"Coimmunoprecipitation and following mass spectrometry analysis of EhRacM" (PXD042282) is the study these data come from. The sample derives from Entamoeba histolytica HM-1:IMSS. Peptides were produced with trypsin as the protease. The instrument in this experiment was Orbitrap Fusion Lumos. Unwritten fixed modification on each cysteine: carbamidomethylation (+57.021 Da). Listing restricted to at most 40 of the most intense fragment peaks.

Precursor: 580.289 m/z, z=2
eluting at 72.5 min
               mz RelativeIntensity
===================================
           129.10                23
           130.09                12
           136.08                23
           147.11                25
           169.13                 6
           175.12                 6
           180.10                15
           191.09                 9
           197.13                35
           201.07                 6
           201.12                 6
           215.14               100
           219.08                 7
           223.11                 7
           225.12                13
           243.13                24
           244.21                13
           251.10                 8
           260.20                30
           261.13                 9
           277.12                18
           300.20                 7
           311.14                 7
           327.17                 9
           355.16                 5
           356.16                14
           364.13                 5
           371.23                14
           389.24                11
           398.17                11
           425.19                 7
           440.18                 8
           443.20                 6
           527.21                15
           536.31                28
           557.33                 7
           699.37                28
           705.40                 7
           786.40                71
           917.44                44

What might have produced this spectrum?
ELMSYFELK [high, 99%]

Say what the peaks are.
y1-H2O at 129.10, y1-NH3 at 130.09, immonium Y at 136.08, y1 at 147.11, int. MS-CO at 191.09, int. MS-H2O at 201.07, a2 at 215.14, int. MS at 219.08, int. SY-CO at 223.11, b2-H2O at 225.12, b2 at 243.13, int. SY at 251.10, y2 at 260.20, int. FE at 277.12, int. YF at 311.14, b3-H2O at 356.16, y3-H2O at 371.23, y3 at 389.24, int. SYF at 398.17, int. YFE at 440.18, b4-H2O at 443.20, int. SYFE at 527.21, y4 at 536.31, y5 at 699.37, y6 at 786.40, y7 at 917.44

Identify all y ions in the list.
y1, y2, y3, y4, y5, y6 and y7.

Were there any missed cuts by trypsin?
Missed cleavages: none.